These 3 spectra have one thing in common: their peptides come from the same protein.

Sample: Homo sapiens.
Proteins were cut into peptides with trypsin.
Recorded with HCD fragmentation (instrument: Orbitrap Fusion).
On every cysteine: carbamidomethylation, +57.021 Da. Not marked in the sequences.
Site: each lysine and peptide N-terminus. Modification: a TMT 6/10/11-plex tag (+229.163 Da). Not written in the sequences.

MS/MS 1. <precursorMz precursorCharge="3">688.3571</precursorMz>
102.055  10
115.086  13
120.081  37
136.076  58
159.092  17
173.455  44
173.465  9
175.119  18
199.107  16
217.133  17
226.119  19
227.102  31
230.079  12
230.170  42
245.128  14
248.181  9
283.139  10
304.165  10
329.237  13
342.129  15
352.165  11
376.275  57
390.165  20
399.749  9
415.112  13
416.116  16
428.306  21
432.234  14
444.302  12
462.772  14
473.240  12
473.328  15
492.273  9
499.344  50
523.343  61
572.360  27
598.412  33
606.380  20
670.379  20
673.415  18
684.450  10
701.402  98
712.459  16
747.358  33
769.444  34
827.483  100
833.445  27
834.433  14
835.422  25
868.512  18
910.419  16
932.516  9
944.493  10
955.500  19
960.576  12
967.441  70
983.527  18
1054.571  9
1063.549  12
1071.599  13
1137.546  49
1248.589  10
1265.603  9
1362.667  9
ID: ITQEPQGLGYWEAWR
P(correct): 99%
Matched peaks:
701.402 → b4
967.441 → y7
136.076 → immonium Y
1137.546 → y9
230.170 → tag ion
747.358 → y5
572.360 → b3
983.527 → b7
175.119 → y1
159.092 → immonium W
910.419 → y6
432.234 → y3
444.302 → b2
102.055 → immonium E
283.139 → internal PQG
1248.589 → y10-17
1265.603 → y10
1362.667 → y11
Probable co-eluting peptide: VVAVNDPFIDPEYMVYM(ox)FK/4 at m/z 688.61, with y1 376.275, b2 428.306, b3 499.344, y2 523.343, b4 598.412, y3 670.379, b5 712.459, b6 827.483, y4 833.445, y5 932.516, y6 1063.549, b8 1071.599

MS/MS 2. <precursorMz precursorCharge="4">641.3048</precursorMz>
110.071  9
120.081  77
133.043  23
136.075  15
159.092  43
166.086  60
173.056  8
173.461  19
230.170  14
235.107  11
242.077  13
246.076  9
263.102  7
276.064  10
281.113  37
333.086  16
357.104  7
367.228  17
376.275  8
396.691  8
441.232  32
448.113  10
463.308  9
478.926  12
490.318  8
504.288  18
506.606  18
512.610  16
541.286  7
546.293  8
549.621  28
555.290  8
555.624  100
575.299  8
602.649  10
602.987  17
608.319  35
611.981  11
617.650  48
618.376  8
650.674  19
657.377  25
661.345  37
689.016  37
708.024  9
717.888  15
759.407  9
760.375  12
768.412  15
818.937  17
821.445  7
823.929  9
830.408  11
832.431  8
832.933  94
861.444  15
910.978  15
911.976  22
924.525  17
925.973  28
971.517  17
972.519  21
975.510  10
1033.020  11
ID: HHCQGKDLTEWVDGCDF
P(correct): 99%
Matched peaks:
555.624 → b10^3+
832.933 → b10^2+
120.081 → immonium F
166.086 → y1
617.650 → b11^3+
159.092 → immonium W
661.345 → b7^2+
689.016 → b13^3+
281.113 → y2
441.232 → b7^3+
925.973 → b11^2+
133.043 → immonium C(cam)
650.674 → b12^3+
504.288 → b2
367.228 → b1
512.610 → b9^3+
333.086 → internal DGC
768.412 → b9^2+
717.888 → b8^2+
230.170 → tag ion
478.926 → b8^3+
1033.020 → b13^2+
276.064 → internal CD
448.113 → internal DGCD
975.510 → b12^2+
708.024 → b14^3+
823.929 → b10-18^2+
759.407 → b9-18^2+
110.071 → immonium H
396.691 → b4^2+
173.056 → internal DG
263.102 → y2-18

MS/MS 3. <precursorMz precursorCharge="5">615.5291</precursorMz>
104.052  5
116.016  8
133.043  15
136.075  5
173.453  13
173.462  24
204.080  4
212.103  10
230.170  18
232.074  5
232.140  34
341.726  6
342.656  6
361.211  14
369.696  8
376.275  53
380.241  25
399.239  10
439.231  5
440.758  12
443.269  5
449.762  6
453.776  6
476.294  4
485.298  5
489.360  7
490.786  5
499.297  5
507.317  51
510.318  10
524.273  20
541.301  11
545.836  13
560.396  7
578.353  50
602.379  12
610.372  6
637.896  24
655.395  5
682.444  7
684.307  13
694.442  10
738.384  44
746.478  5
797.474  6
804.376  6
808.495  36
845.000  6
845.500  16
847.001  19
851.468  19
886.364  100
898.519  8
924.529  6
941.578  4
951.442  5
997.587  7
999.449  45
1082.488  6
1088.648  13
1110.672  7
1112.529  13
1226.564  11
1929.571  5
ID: MYCSDLLNPNLKDTVICAMK
P(correct): 99%
Matched peaks:
886.364 → b5
376.275 → y1
507.317 → y2
578.353 → y3
999.449 → b6
738.384 → y4
524.273 → b2
851.468 → y5
230.170 → tag ion
133.043 → immonium C(cam)
361.211 → b1
684.307 → b3
1112.529 → b7
1226.564 → b8
212.103 → internal NP
369.696 → y4^2+
898.519 → internal PNLKDT
682.444 → internal PNLK
797.474 → internal PNLKD
924.529 → y12^2+
104.052 → immonium M
232.074 → internal CA
439.231 → internal LNPN
136.075 → immonium Y
204.080 → internal CA-28

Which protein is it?
Sperm acrosome membrane-associated protein 3 (SPACA3, Q8IXA5).

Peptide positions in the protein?
MYCSDLLNPNLKDTVICAMK (164-183), ITQEPQGLGYWEAWR (184-198), HHCQGKDLTEWVDGCDF (199-215).

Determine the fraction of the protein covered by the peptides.
In residues: 52 of 215, or 24%.